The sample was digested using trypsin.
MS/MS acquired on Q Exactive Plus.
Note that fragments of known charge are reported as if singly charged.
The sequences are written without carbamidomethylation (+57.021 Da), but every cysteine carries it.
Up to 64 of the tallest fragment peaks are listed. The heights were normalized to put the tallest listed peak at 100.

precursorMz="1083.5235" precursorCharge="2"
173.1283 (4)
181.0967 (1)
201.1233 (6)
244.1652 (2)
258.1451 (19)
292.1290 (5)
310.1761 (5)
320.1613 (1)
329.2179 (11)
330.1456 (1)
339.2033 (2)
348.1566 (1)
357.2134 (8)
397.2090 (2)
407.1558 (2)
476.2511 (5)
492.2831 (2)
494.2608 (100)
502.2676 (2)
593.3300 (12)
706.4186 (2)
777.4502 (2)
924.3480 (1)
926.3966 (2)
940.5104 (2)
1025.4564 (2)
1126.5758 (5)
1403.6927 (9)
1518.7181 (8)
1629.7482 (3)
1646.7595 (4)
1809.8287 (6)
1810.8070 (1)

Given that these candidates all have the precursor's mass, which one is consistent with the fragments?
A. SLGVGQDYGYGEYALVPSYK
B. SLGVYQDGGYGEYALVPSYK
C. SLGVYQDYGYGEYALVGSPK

Option B: SLGVYQDGGYGEYALVPSYK.

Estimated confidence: 99%
Ion assignments: 494.2608: y4 | 258.1451: b3 | 593.3300: y5 | 329.2179: a4 | 1403.6927: y13 | 1518.7181: y14 | 357.2134: b4 | 1809.8287: y16 | 201.1233: b2 | 476.2511: y4-H2O | 310.1761: y2 | 1126.5758: y10 | 292.1290: int(YQ) | 173.1283: a2 | 1646.7595: y15 | 1629.7482: y15-NH3 | 397.2090: y3 | 706.4186: y6 | 502.2676: b5-H2O | 407.1558: int(YQD) | 777.4502: y7 | 339.2033: b4-H2O | 940.5104: y8 | 330.1456: int(PSY-H2O) | 348.1566: int(PSY) | 320.1613: int(GVY)